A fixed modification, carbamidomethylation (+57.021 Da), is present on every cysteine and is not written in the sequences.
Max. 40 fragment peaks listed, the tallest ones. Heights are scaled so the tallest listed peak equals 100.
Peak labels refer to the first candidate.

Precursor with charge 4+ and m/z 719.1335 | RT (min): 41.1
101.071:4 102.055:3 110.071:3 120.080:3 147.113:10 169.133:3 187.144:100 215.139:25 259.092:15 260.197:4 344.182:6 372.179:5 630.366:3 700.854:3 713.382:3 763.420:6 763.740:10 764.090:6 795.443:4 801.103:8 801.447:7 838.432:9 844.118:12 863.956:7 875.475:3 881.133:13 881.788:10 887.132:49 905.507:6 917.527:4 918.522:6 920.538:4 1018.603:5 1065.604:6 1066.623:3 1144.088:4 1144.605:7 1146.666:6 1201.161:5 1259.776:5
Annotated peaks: 187.144 = y3^2, 887.132 = y23^3, 215.139 = b2, 259.092 = EE internal, 844.118 = y22^3, 147.113 = y1, 801.103 = y21^3, 1144.605 = y20^2, 344.182 = b3, 1201.161 = y21^2, 372.179 = IEE internal, 260.197 = y2, 101.071 = Q immonium, 110.071 = H immonium, 102.055 = E immonium
Match: TIEELSNARNLNTSALQLEHEHLIK
Est. probability: 90%
Modified residues: none
Formula: C123H205N37O42
Theoretical neutral mass: 2872.5043 Da
Mass error: +0.2 ppm
Explained intensity: 65%
Bond coverage: 7 of 24
From protein: Thyroid receptor-interacting protein 11 (TRIP11, Q15643)
Protein's organism: Homo sapiens
Measured neutral mass: 2872.505 Da

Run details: Sample organism: Homo sapiens. Peptides were generated by digestion with trypsin. Fragment ions were generated by HCD.